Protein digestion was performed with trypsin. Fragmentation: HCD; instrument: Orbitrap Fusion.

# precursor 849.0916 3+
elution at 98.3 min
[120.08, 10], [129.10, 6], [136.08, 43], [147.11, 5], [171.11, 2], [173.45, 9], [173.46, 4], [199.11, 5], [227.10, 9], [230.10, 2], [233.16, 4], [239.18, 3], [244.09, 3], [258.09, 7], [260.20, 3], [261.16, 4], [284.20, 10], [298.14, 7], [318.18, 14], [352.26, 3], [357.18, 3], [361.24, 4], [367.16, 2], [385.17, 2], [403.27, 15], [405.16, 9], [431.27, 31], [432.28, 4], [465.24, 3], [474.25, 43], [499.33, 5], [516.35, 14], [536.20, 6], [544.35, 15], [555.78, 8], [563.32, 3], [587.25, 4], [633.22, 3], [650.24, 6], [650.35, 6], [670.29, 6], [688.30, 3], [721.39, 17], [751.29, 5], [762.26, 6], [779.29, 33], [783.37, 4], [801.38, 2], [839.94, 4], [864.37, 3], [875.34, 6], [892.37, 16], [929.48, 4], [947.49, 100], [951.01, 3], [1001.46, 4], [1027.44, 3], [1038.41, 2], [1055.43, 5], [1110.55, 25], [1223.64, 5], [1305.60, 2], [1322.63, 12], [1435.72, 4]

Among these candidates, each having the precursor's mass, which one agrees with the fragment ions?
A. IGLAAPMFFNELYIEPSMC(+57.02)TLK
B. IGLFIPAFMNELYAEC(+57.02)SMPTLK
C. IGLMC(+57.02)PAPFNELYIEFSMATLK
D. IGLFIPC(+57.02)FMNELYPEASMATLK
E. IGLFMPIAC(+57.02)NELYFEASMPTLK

IGLFIPC(+57.02)FMNELYPEASMATLK, candidate D. Matched b and y fragment ions: 5 for A, 8 for B, 8 for C, 19 for D and 6 for E.

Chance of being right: 99%
Assigned peaks: 120.08: imm. F | 129.10: y1-18 | 136.08: imm. Y | 147.11: y1 | 171.11: b2 | 199.11: internal-PE-28 | 227.10: internal-PE | 230.10: internal-PC(+57.02)-28 | 233.16: internal-LF-28 | 244.09: internal-NE | 258.09: internal-PC(+57.02) | 260.20: y2 | 261.16: internal-LF | 284.20: b3 | 298.14: internal-PEA | 318.18: internal-GLF | 357.18: internal-NEL | 361.24: y3 | 385.17: internal-PEAS | 403.27: a4 | 405.16: internal-PC(+57.02)F | 431.27: b4 | 432.28: y4 | 465.24: y9-18^2 | 474.25: y9^2 | 516.35: a5 | 536.20: internal-PC(+57.02)FM | 544.35: b5 | 555.78: y10^2 | 563.32: y5 | 587.25: internal-PEASMA | 650.24: internal-PC(+57.02)FMN | 650.35: y6 | 721.39: y7 | 779.29: internal-PC(+57.02)FMNE | 929.48: y9-18 | 947.49: y9 | 1001.46: y17^2 | 1110.55: y10 | 1223.64: y11 | 1305.60: b11-17 | 1322.63: b11 | 1435.72: b12